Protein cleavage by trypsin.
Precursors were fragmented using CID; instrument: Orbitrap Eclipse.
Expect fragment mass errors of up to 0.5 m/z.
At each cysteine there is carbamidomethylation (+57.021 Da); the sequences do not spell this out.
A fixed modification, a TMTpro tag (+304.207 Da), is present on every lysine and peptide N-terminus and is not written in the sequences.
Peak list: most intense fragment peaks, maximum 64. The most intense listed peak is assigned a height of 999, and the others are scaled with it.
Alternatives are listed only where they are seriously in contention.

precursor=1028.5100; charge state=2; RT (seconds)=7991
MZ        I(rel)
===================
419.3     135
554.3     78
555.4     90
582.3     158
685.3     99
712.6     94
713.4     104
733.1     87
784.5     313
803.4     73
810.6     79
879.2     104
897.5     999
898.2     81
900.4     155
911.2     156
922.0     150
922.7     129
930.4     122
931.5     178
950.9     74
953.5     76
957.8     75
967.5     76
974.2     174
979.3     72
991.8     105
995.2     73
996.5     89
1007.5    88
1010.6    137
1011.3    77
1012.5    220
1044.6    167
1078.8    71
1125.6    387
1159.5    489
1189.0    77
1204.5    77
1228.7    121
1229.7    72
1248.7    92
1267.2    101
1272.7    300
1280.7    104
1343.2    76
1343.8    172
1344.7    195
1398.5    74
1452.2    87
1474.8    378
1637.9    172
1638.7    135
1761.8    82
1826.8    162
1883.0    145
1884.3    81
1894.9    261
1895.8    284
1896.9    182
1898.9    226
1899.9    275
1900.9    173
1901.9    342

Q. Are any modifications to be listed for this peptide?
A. Nope.

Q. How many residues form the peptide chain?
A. Residue count: 15.

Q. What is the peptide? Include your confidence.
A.
1) NYMAFLDSQTATFSR	confident

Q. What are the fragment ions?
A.
897.5 → y8
1012.5 → y9
1125.6 → y10
1272.7 → y11
1343.8 → y12
1474.8 → y13
1637.9 → y14
419.3 → b1
582.3 → b2
713.4 → b3
784.5 → b4
931.5 → b5
1044.6 → b6
1159.5 → b7
1228.7 → b8-H2O
685.3 → a3
1638.7 → y14 iso1

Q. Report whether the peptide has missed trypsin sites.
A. The peptide contains none.

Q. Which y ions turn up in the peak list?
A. y8, y9, y10, y11, y12, y13 and y14.

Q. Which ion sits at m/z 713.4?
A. That peak, m/z 713.4, is b3: the first 3 residues (NYM), charge 1+.